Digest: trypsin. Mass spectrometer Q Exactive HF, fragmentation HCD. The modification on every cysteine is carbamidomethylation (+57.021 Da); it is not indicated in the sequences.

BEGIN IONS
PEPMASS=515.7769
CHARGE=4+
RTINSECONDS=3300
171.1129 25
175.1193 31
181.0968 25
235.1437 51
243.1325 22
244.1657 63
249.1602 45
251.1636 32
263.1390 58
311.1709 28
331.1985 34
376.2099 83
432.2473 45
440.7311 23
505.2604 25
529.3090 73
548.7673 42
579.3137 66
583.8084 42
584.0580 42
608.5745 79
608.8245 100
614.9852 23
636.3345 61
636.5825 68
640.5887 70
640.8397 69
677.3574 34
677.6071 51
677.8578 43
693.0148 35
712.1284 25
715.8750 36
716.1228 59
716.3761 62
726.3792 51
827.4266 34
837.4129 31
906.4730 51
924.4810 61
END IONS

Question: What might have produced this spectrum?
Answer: YVIEQGGLYLPTFFTSPK [high]

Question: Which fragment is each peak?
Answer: 235.1437: a2; 244.1657: y2; 263.1390: b2; 331.1985: y3; 432.2473: y4; 505.2604: b4; 579.3137: y5; 677.3574: y12-17^2; 677.8578: y12-17^2 iso1; 726.3792: y6; 827.4266: y7; 906.4730: y8-18; 924.4810: y8

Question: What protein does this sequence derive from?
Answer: 12S seed storage protein CRC (CRC, Q96318), residues 78 to 95 (shared; other genes: 2).